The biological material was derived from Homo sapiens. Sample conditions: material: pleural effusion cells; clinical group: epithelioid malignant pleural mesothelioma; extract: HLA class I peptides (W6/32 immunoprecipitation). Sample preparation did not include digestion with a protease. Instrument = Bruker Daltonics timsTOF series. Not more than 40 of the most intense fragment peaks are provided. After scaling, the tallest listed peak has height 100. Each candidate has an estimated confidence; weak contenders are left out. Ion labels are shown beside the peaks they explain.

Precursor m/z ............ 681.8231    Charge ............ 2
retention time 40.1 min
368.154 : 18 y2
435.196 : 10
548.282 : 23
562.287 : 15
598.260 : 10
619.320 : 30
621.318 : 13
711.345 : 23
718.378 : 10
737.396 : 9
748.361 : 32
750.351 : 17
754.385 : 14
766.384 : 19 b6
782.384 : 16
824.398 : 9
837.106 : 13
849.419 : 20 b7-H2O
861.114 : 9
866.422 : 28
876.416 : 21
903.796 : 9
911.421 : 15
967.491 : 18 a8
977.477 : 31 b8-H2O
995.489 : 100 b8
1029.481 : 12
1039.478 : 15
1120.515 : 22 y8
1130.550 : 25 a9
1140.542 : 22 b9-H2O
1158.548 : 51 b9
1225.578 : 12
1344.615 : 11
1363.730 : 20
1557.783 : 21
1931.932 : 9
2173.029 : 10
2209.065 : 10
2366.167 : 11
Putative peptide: EIYRFGTQYW
How sure: 0.99
PTMs: none | Formula: C66H87N15O17 | Theoretical neutral mass: 1361.6404 Da | Error: -6.4 ppm | Explained intensity: 42% | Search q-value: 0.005 | Taxon: Homo sapiens | Neutral mass: 1361.632 Da